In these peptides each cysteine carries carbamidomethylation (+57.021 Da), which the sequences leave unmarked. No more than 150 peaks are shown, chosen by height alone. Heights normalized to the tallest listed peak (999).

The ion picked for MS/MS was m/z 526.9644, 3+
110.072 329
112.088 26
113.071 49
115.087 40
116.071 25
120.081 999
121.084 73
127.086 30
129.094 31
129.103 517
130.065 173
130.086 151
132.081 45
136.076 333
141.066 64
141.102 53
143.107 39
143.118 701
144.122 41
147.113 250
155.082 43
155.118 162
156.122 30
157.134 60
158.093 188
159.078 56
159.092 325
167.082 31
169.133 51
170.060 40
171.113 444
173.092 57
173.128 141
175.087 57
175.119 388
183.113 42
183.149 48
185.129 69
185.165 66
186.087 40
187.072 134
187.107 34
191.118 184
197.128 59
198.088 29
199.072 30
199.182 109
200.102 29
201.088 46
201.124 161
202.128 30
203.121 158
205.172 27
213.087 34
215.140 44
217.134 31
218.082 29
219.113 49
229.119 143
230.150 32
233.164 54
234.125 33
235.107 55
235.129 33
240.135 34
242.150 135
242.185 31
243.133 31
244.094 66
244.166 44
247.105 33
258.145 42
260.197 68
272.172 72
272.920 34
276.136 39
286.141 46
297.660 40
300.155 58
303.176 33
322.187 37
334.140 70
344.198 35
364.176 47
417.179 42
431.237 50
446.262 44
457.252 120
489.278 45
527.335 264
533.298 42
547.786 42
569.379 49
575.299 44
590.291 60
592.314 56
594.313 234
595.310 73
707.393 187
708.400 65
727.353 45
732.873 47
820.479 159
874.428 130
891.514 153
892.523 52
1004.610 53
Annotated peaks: H immonium = 110.072, R-NH3 immonium = 112.088, F immonium = 120.081, F immonium isotope = 121.084, a2 = 143.118, a2 isotope = 144.122, internal IA-CO = 157.134, y1-NH3 = 158.093, internal GE-CO = 159.078, b2 = 171.113, y1 = 175.119, internal IA = 185.129, internal NA = 186.087, internal GE = 187.072, internal AF-CO = 191.118, internal EL-CO = 215.140, internal AF = 219.113, b3 = 242.150, internal EL = 243.133, y2 = 272.172, internal AFG = 276.136, y5^2+ = 297.660, internal GEL = 300.155, internal FGE = 334.140, y8^2+ = 446.262, y4 = 457.252, y5 = 594.313, y6 = 707.393, y6 isotope = 708.400, y7 = 820.479, y8 = 891.514, y8 isotope = 892.523, y9 = 1004.610
Assignment: GIAFGELALLHNAPR
Estimated probability: 99%
Modified residues: none
Chemical formula: C72H115N21O19
Calculated mass: 1577.8678 Da
Error: +2.3 ppm
Explained intensity: 49%
Protein: Cyclic nucleotide-binding domain-containing protein (PANT1444_LOCUS13899, A0A7S0EVW6)
Location: 182-196
Neutral mass: 1577.871 Da
Stretches of unproven order: G1-I2, F4-E6, N12-A13

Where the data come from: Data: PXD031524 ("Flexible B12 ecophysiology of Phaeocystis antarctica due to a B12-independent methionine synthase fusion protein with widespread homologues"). Sample origin: Phaeocystis antarctica. Digestion enzyme: trypsin. Run on Q Exactive.